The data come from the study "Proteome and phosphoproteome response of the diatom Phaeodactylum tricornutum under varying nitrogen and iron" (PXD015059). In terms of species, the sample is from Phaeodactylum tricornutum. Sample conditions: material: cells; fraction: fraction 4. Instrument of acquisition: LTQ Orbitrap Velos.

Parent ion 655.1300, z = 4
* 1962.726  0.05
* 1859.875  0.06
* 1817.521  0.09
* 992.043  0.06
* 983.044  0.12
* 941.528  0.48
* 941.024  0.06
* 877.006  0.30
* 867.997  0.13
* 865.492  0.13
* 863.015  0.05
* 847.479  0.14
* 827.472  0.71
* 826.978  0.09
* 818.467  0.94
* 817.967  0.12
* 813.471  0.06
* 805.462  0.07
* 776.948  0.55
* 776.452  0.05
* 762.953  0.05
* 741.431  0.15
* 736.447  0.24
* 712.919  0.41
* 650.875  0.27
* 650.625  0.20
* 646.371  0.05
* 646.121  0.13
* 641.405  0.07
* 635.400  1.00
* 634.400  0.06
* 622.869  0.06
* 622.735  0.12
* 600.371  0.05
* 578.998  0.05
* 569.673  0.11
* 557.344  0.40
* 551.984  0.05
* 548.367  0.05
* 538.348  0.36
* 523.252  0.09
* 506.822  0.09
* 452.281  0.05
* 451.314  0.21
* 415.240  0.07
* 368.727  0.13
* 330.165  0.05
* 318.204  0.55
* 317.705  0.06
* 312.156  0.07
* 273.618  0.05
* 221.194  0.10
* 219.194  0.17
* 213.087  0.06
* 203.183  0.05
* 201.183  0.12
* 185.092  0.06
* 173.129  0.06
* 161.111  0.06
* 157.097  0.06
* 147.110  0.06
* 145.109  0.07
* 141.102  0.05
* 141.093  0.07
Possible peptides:
1. [iTRAQ8plex]-FQK[iTRAQ8plex]TPVDGATVETPSK[iTRAQ8plex] (confidence 99%)
Elemental formula: C96[13C]21H193N28[15N]3O35 | Theoretical neutral mass: 2616.4891 Da | Error: +0.7 ppm | Explained intensity: 74% | Bonds covered: 12 of 15
Annotated peaks: [(157.097, "PS-CO internal"), (185.092, "PS internal"), (312.156, "PVD internal"), (318.204, "y3^2"), (330.165, "TVE internal"), (368.727, "y4^2"), (451.314, "y1"), (452.281, "b1"), (506.822, "b3^2"), (538.348, "y2"), (557.344, "b4^2"), (635.400, "y3"), (650.625, "precursor-H2O^4"), (650.875, "precursor-NH3^4"), (712.919, "b7^2"), (736.447, "y4"), (741.431, "b8^2"), (776.948, "b9^2"), (818.467, "b10-H2O^2"), (827.472, "b10^2"), (847.479, "y5-H2O"), (865.492, "y5"), (867.997, "b11-H2O^2"), (877.006, "b11^2"), (941.528, "b12^2"), (983.044, "b13-H2O^2"), (992.043, "b13^2")]